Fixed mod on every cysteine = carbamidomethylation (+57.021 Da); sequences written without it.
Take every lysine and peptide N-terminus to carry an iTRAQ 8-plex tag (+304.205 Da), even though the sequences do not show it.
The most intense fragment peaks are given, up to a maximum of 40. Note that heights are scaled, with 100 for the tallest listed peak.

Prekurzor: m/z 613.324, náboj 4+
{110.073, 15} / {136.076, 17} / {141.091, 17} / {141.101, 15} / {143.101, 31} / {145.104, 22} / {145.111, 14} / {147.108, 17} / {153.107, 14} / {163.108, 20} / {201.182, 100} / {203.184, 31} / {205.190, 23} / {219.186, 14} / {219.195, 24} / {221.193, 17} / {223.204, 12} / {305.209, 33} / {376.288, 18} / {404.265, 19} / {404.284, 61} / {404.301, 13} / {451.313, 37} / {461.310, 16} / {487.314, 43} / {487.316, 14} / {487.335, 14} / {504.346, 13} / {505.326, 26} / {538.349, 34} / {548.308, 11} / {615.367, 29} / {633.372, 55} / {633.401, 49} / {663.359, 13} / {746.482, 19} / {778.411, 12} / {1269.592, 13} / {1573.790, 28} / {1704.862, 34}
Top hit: VTQIMN(+0.98)DKDEESK
Match confidence: weak
Lower-ranked matches: VTQIMNDKDEESK as its M+1 isotope (very weak)
Either deamidation, or the instrument picked a heavier isotope.
Source protein: Elongation factor Tu (Ahy_B03g068713, A0A445AB33) | Protein positions: 432-444 | Protein's organism: Arachis hypogaea | Measured neutral mass: 2449.267 Da
Fragment matches (top candidate):
451.313  y(1)
538.349  y(2)
1573.790  y(8)
1704.862  y(9)
404.284  b(1)
505.326  b(2)
746.482  b(4)
778.411  y(4)-H2O
487.316  b(2)-H2O
615.367  b(3)-H2O
376.288  a(1)
663.359  N(+0.98)DK internal

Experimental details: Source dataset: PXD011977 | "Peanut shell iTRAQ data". The sample under study is from Arachis hypogaea. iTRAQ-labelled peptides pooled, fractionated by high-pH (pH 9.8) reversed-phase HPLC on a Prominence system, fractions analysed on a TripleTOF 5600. Conditions of this sample: run type: fraction series; material: shell; extract: high-pH reversed-phase peptide fraction; itraq channels: mixed treatment conditions. Proteins were proteolysed with trypsin. The measurements were made on TripleTOF 5600.